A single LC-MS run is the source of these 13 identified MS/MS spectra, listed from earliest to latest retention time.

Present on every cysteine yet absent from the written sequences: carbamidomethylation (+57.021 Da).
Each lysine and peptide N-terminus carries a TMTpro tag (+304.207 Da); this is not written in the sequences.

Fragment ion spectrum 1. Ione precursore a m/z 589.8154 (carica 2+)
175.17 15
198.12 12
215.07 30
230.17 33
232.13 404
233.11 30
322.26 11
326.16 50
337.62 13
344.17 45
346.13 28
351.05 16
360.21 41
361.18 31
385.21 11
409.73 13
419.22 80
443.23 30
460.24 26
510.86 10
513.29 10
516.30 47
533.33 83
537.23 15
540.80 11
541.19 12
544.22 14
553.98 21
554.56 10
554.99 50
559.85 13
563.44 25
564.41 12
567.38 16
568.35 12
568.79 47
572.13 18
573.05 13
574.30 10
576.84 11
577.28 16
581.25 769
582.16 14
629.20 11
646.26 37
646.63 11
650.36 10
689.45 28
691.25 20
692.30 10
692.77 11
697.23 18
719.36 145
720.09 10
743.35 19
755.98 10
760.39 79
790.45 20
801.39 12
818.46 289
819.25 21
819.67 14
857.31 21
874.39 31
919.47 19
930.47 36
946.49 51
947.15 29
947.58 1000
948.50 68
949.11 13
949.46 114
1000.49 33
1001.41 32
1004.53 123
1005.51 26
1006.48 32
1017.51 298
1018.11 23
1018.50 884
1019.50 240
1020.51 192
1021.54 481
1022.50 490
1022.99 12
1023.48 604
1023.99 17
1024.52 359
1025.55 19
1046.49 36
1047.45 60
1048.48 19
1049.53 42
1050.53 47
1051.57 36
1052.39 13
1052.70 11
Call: NNWVEGR (0.99)
Mods: only the fixed ones
Error: -0.2 ppm
Bonds covered: 6 of 6
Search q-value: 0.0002
Organism: Streptomyces formicae
Interpreted peaks: 215.07 y2-17 | 232.13 y2 | 344.17 y3-17 | 361.18 y3 | 419.22 b1 | 443.23 y4-17 | 460.24 y4 | 516.30 b2-17 | 533.33 b2 | 581.25 prec-18^2 | 646.26 y5 | 719.36 b3 | 760.39 y6 | 790.45 a4 | 818.46 b4 | 930.47 b5-17 | 947.58 b5 | 948.50 b5 13C | 1004.53 b6 | 1005.51 b6 13C

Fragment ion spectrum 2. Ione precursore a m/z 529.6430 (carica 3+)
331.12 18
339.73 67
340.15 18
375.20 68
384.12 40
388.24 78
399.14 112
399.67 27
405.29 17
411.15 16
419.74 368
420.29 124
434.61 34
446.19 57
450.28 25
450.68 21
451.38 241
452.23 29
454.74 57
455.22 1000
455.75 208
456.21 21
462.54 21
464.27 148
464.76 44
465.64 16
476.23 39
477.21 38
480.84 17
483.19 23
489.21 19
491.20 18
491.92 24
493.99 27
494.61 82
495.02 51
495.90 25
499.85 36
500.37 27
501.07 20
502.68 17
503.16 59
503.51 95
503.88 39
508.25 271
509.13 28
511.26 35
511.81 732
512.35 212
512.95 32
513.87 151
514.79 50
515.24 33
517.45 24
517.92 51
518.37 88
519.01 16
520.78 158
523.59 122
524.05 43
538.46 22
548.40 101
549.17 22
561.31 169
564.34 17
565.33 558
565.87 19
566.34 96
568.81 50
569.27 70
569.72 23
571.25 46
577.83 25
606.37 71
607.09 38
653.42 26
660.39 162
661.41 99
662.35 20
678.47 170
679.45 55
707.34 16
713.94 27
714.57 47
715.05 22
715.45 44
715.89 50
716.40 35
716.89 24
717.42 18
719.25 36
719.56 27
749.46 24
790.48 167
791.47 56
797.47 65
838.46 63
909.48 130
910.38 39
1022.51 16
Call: GAGYNAALNK (0.99)
Mods: only the fixed ones
Error: -0.1 ppm
Bonds covered: 5 of 9
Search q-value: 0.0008
Organism: Streptomyces formicae
Interpreted peaks: 419.74 b6^2 | 451.38 y1 | 452.23 y1 13C | 455.22 b7^2 | 511.81 b8^2 | 548.40 y2-17 | 565.33 y2 | 653.42 b4 | 660.39 y3-18 | 678.47 y3 | 679.45 y3 13C | 838.46 b6 | 909.48 b7 | 910.38 b7 13C

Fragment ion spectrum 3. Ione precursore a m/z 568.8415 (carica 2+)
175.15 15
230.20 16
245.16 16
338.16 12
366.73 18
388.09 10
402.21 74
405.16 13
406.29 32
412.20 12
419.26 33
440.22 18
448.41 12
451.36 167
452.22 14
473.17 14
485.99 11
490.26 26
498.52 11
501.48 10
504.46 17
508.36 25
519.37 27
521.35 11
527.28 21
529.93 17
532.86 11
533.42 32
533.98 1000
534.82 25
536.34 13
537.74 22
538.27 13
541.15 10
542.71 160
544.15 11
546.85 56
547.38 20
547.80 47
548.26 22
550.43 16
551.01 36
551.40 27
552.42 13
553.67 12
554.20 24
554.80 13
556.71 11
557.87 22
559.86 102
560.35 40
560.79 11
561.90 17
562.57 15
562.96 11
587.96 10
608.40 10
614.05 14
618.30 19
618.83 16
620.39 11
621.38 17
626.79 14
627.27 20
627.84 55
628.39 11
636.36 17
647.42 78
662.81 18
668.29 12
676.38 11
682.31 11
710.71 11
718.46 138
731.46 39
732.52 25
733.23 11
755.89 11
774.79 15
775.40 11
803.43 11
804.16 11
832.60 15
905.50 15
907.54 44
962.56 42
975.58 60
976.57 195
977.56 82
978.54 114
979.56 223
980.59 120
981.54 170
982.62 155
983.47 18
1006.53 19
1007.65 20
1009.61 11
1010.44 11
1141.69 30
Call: TLQAPFR (0.90)
Mods: only the fixed ones
Error: +0.9 ppm
Bonds covered: 5 of 6
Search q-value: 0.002
Organism: Streptomyces formicae
Interpreted peaks: 402.21 y3-17 | 406.29 b1 | 419.26 y3 | 490.26 y4 | 519.37 b2 | 559.86 prec-18^2 | 647.42 b3 | 718.46 b4 | 731.46 y6 | 962.56 b6

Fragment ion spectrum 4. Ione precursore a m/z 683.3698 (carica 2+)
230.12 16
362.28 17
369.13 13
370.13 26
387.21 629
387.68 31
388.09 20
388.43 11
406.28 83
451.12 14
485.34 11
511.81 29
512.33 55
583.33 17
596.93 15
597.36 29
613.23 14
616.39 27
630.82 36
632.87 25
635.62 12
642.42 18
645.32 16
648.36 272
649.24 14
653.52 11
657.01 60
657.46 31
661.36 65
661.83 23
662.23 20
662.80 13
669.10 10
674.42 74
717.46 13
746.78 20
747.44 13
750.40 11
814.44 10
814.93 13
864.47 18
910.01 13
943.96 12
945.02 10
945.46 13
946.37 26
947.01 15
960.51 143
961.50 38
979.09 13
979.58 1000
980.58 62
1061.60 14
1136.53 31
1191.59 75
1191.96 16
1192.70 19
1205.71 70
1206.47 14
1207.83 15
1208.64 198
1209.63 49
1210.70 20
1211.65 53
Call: TPITFDPDR (0.98)
Mods: only the fixed ones
Error: -0.7 ppm
Bonds covered: 4 of 8
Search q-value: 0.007
Organism: Streptomyces formicae
Interpreted peaks: 370.13 y3-17 | 387.21 y3 | 406.28 b1 | 616.39 b3 | 674.42 prec-18^2 | 960.51 y8 | 979.58 b6 | 980.58 b6 13C | 1191.59 b8

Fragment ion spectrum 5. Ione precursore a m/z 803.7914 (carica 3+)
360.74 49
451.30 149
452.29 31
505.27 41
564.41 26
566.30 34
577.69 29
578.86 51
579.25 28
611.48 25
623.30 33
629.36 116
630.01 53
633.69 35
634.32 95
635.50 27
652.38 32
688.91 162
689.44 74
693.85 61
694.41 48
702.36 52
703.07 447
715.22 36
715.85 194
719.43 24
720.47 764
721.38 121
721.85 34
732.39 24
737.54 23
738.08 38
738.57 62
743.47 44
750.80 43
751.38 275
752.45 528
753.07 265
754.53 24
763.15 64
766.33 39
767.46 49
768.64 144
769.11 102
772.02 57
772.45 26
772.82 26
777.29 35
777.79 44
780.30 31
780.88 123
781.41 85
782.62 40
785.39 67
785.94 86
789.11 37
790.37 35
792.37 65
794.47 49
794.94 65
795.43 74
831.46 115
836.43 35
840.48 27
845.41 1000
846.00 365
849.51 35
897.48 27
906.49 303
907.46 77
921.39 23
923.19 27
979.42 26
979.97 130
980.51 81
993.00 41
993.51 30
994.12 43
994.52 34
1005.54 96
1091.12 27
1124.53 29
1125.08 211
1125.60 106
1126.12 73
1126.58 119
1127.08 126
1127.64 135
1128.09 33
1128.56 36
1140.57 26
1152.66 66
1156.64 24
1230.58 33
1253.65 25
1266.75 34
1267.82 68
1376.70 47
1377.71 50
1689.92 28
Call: KGSQFTFVGEPGDK (0.99)
Mods: only the fixed ones
Error: +0.1 ppm
Bonds covered: 11 of 13
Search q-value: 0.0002
Organism: Streptomyces formicae
Interpreted peaks: 451.30 y1 | 452.29 y1 13C | 566.30 y2 | 623.30 y3 | 629.36 b6^2 | 702.36 y4-18 | 703.07 b7^2 | 720.47 y4 | 721.38 y4 13C | 737.54 b1 | 752.45 b8^2 | 780.88 b9^2 | 794.47 b2 | 831.46 y5-18 | 845.41 b10^2 | 849.51 y5 | 906.49 y6 | 907.46 y6 13C | 979.97 b13^2 | 1005.54 y7 | 1152.66 y8 | 1156.64 b5 | 1253.65 y9 | 1689.92 b10

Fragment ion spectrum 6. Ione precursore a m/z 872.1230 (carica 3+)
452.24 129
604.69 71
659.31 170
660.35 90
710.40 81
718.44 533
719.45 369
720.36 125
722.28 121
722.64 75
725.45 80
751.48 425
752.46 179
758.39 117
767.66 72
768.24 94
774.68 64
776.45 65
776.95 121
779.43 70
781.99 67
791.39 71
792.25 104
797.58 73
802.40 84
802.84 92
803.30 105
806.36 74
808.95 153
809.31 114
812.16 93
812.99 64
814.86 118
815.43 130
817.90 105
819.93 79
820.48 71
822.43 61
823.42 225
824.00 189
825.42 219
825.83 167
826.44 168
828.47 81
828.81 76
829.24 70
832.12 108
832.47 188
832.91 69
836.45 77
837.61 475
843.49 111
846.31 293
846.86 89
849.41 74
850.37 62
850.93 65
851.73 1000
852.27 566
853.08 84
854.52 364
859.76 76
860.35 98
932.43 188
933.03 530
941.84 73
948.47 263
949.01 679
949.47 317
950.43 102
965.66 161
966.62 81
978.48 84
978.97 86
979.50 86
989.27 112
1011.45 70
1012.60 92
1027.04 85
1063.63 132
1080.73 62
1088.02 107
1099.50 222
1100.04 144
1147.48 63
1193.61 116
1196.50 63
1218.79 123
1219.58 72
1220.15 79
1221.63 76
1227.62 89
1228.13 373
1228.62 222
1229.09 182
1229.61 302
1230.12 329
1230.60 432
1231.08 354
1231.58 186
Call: LWDGTGETVRDDVDIVVHAGR (0.99)
Mods: only the fixed ones
Error: +0.0 ppm
Bonds covered: 7 of 20
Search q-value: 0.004
Organism: Streptomyces formicae
Interpreted peaks: 710.40 b10^2 | 751.48 y7 | 752.46 y7 13C | 758.39 b4-18 | 825.42 b12^2 | 932.43 b14^2 | 948.47 y18^2 or y9-17 | 965.66 y9 | 966.62 y9 13C | 989.27 b15^2 | 1063.63 b7 | 1080.73 y10 | 1088.02 b17^2

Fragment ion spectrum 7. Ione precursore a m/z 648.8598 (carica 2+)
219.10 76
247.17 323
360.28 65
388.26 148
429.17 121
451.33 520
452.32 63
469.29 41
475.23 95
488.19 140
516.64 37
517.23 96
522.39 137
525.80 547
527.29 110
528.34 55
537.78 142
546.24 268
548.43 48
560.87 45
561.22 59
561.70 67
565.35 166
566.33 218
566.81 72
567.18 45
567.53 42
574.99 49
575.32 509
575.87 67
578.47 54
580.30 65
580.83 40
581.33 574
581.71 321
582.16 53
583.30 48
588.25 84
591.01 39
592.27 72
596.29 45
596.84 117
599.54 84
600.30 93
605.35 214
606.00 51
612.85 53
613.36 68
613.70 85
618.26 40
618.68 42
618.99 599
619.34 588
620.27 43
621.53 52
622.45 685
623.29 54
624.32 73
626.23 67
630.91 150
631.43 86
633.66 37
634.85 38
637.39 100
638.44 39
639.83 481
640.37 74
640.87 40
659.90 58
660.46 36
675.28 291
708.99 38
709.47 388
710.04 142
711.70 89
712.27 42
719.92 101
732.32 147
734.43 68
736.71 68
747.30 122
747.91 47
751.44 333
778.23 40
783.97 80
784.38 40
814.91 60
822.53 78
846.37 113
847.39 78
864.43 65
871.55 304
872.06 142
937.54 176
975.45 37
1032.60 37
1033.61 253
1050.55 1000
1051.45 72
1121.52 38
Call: GLFEIEER (0.85) / another sequence or form (0.15)
Mods: only the fixed ones
Error: +0.3 ppm
Bonds covered: 4 of 7
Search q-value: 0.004
Organism: Streptomyces formicae
Interpreted peaks: 475.23 b2 | 546.24 y4 | 622.45 b3 | 623.29 b3 13C | 639.83 prec-18^2 | 675.28 y5 | 751.44 b4 | 822.53 y6 | 846.37 b5-18 | 847.39 b5-18 13C | 864.43 b5 | 975.45 b6-18

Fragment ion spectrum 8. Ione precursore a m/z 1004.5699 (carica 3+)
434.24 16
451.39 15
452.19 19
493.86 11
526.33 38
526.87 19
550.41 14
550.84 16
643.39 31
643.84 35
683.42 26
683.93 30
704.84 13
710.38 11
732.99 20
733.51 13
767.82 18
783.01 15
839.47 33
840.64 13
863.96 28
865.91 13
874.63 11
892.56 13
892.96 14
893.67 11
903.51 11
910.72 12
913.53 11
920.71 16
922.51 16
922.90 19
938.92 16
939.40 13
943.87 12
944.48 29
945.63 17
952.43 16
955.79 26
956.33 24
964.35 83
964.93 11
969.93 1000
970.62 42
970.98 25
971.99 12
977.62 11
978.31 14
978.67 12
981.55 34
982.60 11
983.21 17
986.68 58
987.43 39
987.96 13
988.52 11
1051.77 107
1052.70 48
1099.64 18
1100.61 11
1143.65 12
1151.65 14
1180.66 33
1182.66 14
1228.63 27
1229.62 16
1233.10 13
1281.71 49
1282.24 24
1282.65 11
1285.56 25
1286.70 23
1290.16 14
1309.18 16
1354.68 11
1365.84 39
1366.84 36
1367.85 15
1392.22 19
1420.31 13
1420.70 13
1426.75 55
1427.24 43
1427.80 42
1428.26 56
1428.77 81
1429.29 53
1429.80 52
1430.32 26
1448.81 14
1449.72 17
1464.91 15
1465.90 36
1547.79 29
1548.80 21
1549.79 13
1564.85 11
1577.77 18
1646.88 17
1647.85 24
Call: EIYEFLEGYVVGQEPAKK (0.90)
Mods: only the fixed ones
Error: +1.4 ppm
Bonds covered: 8 of 17
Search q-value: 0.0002
Organism: Streptomyces formicae
Interpreted peaks: 526.33 y4^2 | 683.42 y7^2 | 839.47 b4 | 840.64 b4 13C | 863.96 y10^2 | 986.68 b5 | 1051.77 y4 | 1052.70 y4 13C | 1180.66 y5 | 1228.63 b7 | 1229.62 b7 13C | 1285.56 b8 | 1286.70 b8 13C | 1365.84 y7 | 1366.84 y7 13C | 1547.79 b10 | 1548.80 b10 13C

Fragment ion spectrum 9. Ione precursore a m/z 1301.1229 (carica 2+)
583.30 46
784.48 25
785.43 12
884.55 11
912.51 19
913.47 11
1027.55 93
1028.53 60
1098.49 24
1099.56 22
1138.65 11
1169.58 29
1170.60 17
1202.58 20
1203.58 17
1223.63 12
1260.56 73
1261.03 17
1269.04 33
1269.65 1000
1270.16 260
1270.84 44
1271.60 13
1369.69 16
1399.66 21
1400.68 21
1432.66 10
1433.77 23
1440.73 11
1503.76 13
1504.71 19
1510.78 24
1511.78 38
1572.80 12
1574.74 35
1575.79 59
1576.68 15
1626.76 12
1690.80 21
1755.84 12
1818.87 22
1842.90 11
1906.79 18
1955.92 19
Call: YDLSEDAATETAM[Oxidation]VFGELYR (0.90)
Mods: oxidation on M13
Error: +1.4 ppm
Bonds covered: 8 of 19
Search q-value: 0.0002
Interpreted peaks: 583.30 b2 | 784.48 y6 | 785.43 y6 13C | 912.51 b5 | 913.47 b5 13C | 1027.55 b6 | 1028.53 b6 13C | 1098.49 b7 | 1169.58 b8 | 1170.60 b8 13C | 1399.66 b10 | 1400.68 b10 13C | 1574.74 y14 | 1690.80 a13 | 1818.87 y16

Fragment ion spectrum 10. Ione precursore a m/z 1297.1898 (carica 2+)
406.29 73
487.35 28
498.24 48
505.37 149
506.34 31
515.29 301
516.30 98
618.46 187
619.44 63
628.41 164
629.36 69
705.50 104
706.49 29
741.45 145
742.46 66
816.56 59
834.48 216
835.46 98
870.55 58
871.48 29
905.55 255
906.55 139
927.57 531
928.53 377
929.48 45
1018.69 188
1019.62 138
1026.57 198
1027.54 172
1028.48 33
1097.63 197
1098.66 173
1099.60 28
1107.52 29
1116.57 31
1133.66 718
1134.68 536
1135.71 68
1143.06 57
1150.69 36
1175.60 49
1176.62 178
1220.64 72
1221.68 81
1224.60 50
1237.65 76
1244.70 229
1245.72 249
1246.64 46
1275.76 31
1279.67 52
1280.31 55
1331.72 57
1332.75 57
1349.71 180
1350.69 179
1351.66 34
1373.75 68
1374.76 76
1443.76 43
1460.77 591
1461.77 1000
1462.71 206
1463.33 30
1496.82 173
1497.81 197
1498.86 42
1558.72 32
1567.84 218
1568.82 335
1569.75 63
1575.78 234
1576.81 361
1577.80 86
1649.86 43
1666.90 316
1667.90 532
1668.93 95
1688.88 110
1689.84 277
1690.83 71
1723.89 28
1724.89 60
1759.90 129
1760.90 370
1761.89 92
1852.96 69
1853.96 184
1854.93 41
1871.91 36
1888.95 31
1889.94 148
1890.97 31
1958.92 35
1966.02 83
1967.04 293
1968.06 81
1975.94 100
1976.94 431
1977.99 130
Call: TVLSEALDSEFAVGEILPNER (0.99)
Mods: only the fixed ones
Error: +1.7 ppm
Bonds covered: 17 of 20
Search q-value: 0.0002
Organism: Streptomyces formicae
Interpreted peaks: 406.29 b1 | 487.35 b2-18 | 498.24 y4-17 | 505.37 b2 | 506.34 b2 13C | 515.29 y4 | 516.30 y4 13C | 618.46 b3 | 619.44 b3 13C | 628.41 y5 | 629.36 y5 13C | 705.50 b4 | 706.49 b4 13C | 741.45 y6 | 742.46 y6 13C | 816.56 b5-18 | 834.48 b5 | 835.46 b5 13C | 870.55 y7 | 871.48 y7 13C | 905.55 b6 | 906.55 b6 13C | 927.57 y8 | 928.53 y8 13C | 1018.69 b7 | 1019.62 b7 13C | 1026.57 y9 | 1097.63 y10 | 1098.66 y10 13C | 1133.66 b8 | 1134.68 b8 13C | 1220.64 b9 | 1244.70 y11 | 1331.72 b10-18 | 1349.71 b10 | 1350.69 b10 13C | 1373.75 y12 | 1443.76 y13-17 | 1460.77 y13 | 1496.82 b11 | 1497.81 b11 13C | 1558.72 y14-17 | 1567.84 b12 | 1575.78 y14 | 1649.86 b13-17 | 1666.90 b13 | 1688.88 y15 | 1723.89 b14 | 1759.90 y16 | 1852.96 b15 | 1871.91 y17-17 | 1888.95 y17 | 1958.92 y18-17 | 1966.02 b16 | 1975.94 y18

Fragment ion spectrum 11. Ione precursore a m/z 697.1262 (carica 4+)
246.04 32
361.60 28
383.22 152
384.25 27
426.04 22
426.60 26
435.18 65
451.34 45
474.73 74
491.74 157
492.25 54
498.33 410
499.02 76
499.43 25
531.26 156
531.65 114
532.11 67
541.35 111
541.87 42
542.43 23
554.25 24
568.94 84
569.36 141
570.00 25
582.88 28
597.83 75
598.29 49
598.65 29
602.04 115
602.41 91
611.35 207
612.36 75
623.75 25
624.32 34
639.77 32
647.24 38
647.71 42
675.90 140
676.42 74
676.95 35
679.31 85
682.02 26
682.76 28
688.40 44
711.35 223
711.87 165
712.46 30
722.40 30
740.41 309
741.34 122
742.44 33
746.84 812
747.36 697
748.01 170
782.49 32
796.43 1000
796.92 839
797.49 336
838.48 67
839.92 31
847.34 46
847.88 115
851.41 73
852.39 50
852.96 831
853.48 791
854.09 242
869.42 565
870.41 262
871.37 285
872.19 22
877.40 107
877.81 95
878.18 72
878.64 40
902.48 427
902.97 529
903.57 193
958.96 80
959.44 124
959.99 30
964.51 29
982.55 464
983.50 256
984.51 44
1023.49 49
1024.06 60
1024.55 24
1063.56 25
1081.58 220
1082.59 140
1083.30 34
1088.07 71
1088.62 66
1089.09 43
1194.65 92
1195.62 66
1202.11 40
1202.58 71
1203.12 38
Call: DRDGFVLGEGAAVLVLEELDHAR (0.99)
Mods: only the fixed ones
Error: +0.9 ppm
Bonds covered: 12 of 22
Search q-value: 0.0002
Organism: Streptomyces formicae
Interpreted peaks: 383.22 y3 | 384.25 y3 13C | 491.74 y8^2 | 498.33 y4 | 541.35 y9^2 or y15^3 | 611.35 y5 | 612.36 y5 13C | 675.90 b10^2 | 711.35 b11^2 | 722.40 y6-18 | 740.41 y6 | 741.34 y6 13C | 746.84 y14^2 or b12^2 | 796.43 b13^2 | 839.92 y16^2 | 851.41 y7-18 | 852.96 b14^2 | 869.42 y7 | 870.41 y7 13C | 871.37 b22^3 | 877.40 b5-18 | 902.97 b15^2 | 959.44 b16^2 | 964.51 y8-18 | 982.55 y8 | 983.50 y8 13C | 1063.56 y9-18 | 1081.58 y9 | 1082.59 y9 13C | 1088.07 b18^2 | 1194.65 y10 | 1195.62 y10 13C

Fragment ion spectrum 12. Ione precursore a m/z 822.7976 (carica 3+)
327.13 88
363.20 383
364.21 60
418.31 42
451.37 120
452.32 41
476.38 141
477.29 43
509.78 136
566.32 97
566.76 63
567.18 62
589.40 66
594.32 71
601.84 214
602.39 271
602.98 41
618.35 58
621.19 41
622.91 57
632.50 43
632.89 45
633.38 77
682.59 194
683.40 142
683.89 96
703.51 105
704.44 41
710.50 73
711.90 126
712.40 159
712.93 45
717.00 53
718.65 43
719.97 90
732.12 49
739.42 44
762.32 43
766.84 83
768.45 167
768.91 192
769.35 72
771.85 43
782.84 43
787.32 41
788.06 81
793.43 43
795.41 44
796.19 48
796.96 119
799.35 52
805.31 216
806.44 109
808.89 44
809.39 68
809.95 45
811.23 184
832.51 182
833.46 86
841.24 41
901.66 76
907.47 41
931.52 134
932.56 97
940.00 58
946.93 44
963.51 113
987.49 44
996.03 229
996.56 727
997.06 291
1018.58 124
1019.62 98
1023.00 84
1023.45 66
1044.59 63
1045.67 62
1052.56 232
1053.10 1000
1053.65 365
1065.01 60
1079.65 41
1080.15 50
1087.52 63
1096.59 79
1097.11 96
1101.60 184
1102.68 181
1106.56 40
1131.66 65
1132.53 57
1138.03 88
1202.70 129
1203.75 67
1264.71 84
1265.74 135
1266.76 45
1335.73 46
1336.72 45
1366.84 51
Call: ILTAEDALAYGLVDQIISTR (0.90)
Mods: only the fixed ones
Error: +0.3 ppm
Bonds covered: 12 of 19
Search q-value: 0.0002
Organism: Streptomyces formicae
Interpreted peaks: 363.20 y3 | 364.21 y3 13C | 418.31 b1 | 476.38 y4 | 477.29 y4 13C | 589.40 y5 | 632.50 b3 | 632.89 y11^2 | 703.51 b4 | 704.44 b4 13C | 711.90 b11^2 | 768.91 b12^2 | 832.51 y7 or b5 | 931.52 y8 | 932.56 y8 13C | 996.03 b16^2 | 1018.58 b7 | 1019.62 b7 13C | 1044.59 y9 | 1053.10 b17^2 | 1101.60 y10 | 1131.66 b8 | 1132.53 b8 13C | 1202.70 b9 | 1203.75 b9 13C | 1264.71 y11 | 1335.73 y12 | 1336.72 y12 13C

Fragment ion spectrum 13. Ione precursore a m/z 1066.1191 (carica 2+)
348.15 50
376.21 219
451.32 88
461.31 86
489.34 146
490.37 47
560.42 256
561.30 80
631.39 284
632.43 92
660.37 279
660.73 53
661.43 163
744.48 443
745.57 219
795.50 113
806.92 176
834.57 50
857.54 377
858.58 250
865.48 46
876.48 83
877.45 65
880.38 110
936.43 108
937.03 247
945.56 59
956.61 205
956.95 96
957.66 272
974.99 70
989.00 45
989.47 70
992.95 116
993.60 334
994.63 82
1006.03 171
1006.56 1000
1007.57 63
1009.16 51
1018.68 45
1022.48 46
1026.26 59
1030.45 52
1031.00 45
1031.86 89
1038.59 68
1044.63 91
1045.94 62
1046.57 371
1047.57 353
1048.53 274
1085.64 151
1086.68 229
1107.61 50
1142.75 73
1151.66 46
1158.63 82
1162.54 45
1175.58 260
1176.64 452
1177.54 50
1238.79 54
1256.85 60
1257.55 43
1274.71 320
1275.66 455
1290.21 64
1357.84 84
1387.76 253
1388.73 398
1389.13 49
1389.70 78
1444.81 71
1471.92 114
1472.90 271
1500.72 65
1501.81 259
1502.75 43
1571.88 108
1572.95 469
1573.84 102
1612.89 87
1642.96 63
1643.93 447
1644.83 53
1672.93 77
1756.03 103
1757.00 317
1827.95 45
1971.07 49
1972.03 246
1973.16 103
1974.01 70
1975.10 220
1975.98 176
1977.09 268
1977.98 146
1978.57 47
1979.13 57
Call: AIAALLVEGLTDAEIATR (0.99)
Mods: only the fixed ones
Error: +0.7 ppm
Bonds covered: 11 of 17
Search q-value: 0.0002
Organism: Streptomyces formicae
Interpreted peaks: 348.15 a1 | 376.21 b1 | 461.31 a2 | 489.34 b2 | 490.37 b2 13C | 560.42 b3 | 561.30 b3 13C | 631.39 b4 | 632.43 b4 13C | 660.37 y6 | 744.48 b5 | 745.57 b5 13C | 857.54 b6 | 858.58 b6 13C | 876.48 y8 | 956.61 b7 | 989.47 y9 | 1046.57 y10 | 1085.64 b8 | 1142.75 b9 | 1158.63 y11-17 | 1175.58 y11 | 1238.79 b10-17 | 1257.55 y12-17 | 1274.71 y12 | 1387.76 y13 | 1471.92 b12 | 1500.72 y14 | 1571.88 y15 | 1642.96 y16 | 1643.93 a14 | 1756.03 y17 | 1757.00 a15

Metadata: The specimen is from Streptomyces formicae. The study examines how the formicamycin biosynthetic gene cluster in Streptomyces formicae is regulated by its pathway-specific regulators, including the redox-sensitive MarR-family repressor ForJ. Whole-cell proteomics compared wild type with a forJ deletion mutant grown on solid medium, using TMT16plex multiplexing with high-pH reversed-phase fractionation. The sample: material: whole-cell biomass; medium: SFM agar; time: 5 days growth. Peptides were generated by digestion with trypsin. The measurements used Orbitrap Eclipse as the mass spectrometer and CID for fragmentation. Fragment m/z values are accurate only to about 0.5.